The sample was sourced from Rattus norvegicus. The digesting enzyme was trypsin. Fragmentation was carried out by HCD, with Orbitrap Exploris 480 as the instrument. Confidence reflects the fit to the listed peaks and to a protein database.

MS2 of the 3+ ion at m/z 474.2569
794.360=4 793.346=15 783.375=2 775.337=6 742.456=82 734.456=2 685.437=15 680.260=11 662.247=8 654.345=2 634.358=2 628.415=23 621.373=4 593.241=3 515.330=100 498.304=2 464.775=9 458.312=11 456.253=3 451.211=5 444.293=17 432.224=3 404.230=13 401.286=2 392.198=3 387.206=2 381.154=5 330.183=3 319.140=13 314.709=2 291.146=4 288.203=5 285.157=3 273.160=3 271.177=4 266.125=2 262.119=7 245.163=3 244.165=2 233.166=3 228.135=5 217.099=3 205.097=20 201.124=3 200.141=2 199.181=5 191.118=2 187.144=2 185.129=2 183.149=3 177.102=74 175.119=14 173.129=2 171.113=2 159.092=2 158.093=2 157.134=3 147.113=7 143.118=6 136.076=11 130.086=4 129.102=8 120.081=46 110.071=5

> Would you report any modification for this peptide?
No.

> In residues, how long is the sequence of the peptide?
A total of 13 residues.

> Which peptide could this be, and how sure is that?
HQDPDSLIAGVLR, probability 99%

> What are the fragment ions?
| m/z | ion |
|---|---|
| 515.330 | y5 |
| 628.415 | y6 |
| 444.293 | y4 |
| 793.346 | b7 |
| 175.119 | y1 |
| 680.260 | b6 |
| 662.247 | b6-H2O |
| 775.337 | b7-H2O |
| 110.071 | imm. H |
| 228.135 | internal AGV |
| 288.203 | y2 |
| 381.154 | b3 |
| 271.177 | y2-NH3 |
| 266.125 | b2 |
| 314.709 | y6²⁺ |
| 158.093 | y1-NH3 |
| 498.304 | y5-NH3 |
Probably mixed in: GFGGIGGILR/2 at m/z 473.78, with b2 205.097, b3 262.119, b4 319.140, y3 401.286, b5 432.224, y7 685.437, y8 742.456